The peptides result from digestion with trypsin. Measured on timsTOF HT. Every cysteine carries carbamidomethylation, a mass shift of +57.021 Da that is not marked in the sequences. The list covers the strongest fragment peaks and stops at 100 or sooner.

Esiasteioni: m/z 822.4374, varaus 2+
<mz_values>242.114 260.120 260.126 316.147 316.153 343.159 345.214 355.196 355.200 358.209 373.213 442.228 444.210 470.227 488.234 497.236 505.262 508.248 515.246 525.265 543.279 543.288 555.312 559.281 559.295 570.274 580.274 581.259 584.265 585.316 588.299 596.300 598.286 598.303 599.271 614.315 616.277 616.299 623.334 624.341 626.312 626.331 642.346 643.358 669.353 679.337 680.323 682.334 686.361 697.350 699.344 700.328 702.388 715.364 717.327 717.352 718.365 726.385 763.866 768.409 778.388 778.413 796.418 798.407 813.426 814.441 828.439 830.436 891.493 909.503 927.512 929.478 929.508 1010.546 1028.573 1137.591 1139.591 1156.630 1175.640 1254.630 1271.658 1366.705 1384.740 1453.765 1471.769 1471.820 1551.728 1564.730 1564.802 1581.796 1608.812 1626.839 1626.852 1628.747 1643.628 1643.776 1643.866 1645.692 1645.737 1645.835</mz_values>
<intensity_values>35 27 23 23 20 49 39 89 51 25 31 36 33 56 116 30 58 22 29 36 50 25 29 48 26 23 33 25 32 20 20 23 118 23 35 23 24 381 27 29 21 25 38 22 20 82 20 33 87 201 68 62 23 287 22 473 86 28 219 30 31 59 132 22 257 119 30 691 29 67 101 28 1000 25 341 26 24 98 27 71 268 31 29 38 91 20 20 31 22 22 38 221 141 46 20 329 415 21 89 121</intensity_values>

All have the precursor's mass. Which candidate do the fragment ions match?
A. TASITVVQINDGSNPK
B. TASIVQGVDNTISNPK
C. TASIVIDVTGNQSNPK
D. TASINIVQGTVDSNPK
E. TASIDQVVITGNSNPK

Choose E, TASIDQVVITGNSNPK. Matched b and y ions: 6 for A, 6 for B, 6 for C, 6 for D and 17 for E.

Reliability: firm, 99%
What each peak is:
358.209  y3
559.281  y5
717.352  y7
830.436  y8
929.508  y9
1156.630  y11
1271.658  y12
1384.740  y13
1471.769  y14
260.126  b3
373.213  b4
488.234  b5
616.299  b6
715.364  b7
814.441  b8
927.512  b9
1028.573  b10
699.344  y7-H2O
700.328  y7-NH3
1139.591  y11-NH3
1254.630  y12-NH3
1453.765  y14-H2O
242.114  b3-H2O
355.196  b4-H2O
470.227  b5-H2O
598.286  b6-H2O
599.271  b6-NH3
697.350  b7-H2O
796.418  b8-H2O
909.503  b9-H2O
1010.546  b10-H2O
345.214  a4
588.299  a6
813.426  p-H2O^2
1643.866  p
316.153  int(SID)
343.159  int(DQV)
442.228  int(DQVV)
444.210  int(SIDQ)